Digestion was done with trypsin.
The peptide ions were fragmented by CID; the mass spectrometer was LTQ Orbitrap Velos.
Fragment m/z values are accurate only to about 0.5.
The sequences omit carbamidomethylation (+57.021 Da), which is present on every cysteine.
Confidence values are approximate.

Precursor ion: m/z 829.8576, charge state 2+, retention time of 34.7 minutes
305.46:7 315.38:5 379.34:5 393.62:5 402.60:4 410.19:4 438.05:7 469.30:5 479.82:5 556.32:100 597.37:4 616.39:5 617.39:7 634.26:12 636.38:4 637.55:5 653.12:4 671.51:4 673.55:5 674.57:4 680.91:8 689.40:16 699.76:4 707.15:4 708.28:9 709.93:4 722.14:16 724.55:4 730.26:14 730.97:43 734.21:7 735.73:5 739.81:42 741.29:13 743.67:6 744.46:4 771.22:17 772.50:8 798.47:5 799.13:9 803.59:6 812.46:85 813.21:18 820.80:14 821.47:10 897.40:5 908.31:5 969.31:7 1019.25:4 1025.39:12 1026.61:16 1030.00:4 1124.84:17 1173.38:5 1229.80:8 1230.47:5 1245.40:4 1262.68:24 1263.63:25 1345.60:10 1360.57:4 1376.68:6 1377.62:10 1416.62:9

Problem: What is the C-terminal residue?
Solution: Tyrosine (Y).

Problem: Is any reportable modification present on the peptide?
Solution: No, nothing to report.

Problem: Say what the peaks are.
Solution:
315.38 b(3)
379.34 y(3)-H2O
469.30 b(5)-H2O
597.37 y(5)
616.39 b(6)-H2O
617.39 b(6)-NH3
634.26 b(6)
708.28 y(13)^2
739.81 b(14)^2
820.80 precursor-H2O^2
908.31 b(9)-NH3
1025.39 y(9)
1229.80 y(11)
1262.68 b(12)
1376.68 b(13)

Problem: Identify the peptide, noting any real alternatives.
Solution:
1) NEADGFGAYHTVNTY [99%]

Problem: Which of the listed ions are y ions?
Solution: y5, y9, y11 and y13.